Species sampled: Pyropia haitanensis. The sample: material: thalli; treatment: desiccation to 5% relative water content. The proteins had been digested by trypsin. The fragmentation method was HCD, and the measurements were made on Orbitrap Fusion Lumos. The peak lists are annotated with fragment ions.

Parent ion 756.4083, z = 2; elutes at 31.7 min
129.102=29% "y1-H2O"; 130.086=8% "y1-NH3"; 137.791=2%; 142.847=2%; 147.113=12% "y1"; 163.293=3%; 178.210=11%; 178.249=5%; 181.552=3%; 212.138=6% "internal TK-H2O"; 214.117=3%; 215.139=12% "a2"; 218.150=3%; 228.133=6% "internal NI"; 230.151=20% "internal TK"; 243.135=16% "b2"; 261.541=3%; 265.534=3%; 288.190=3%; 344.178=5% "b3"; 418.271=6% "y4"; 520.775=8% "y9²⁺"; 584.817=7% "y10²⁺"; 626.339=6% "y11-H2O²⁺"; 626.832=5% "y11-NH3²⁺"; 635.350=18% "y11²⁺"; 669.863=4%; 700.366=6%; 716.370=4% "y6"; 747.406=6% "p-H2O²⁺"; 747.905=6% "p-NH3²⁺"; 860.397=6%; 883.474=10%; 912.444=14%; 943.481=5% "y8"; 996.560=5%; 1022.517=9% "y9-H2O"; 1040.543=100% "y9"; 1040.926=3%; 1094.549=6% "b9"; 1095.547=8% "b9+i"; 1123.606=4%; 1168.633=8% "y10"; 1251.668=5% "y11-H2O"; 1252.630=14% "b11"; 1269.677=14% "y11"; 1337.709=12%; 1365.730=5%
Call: LETKPNIFETGIK plus a sodium ion in place of a proton (+21.982 Da), site not determined
Confidence: highly likely
Measured neutral mass: 1510.802 Da